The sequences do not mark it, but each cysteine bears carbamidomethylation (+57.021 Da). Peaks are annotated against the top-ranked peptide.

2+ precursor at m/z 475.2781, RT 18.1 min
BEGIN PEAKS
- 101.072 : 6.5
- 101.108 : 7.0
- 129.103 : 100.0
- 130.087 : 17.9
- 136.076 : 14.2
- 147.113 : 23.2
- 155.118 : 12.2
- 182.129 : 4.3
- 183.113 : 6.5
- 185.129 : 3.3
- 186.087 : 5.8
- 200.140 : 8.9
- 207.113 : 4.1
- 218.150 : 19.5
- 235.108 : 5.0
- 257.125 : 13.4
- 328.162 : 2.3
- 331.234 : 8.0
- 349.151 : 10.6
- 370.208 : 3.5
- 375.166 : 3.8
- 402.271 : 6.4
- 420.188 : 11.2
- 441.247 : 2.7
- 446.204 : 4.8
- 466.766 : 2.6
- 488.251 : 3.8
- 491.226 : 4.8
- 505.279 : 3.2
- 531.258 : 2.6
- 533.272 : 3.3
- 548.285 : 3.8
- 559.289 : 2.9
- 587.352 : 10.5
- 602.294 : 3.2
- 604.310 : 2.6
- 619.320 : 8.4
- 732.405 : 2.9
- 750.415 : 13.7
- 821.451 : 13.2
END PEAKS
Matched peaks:
101.072 imm Q
101.108 a1
129.103 y1-H2O
130.087 y1-NH3
136.076 imm Y
147.113 y1
182.129 b2-H2O
183.113 b2-NH3
185.129 int AL
186.087 int GQ
200.140 b2
207.113 int AY-CO
218.150 y2
235.108 int AY
257.125 int GQA
331.234 y3
349.151 int YGQ
370.208 int GQAL
402.271 y4
420.188 int AYGQ
466.766 prec-NH3(2+)
531.258 b5-NH3
548.285 b5
587.352 y6
602.294 b6-NH3
619.320 b6
732.405 b7
750.415 y7
821.451 y8
Best match: KAYGQALAK - 99%
Modifications: none | Elemental formula: C43H72N12O12 | Calculated mass: 948.5393 Da | Mass error: +2.5 ppm | Backbone bonds with an ion: 7 of 8 | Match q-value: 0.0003 | Protein: Transketolase (TKT, A0A9L0SW60) | Position in protein: 319-327 | Observed mass: 948.542 Da | Stretches of unproven order: G4-Q5

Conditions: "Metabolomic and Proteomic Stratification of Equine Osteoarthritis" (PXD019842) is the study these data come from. Species of origin: Equus caballus. Experimental condition: material: synovial fluid; extract: native (no depletion). Protein cleavage by trypsin. Run on Q Exactive.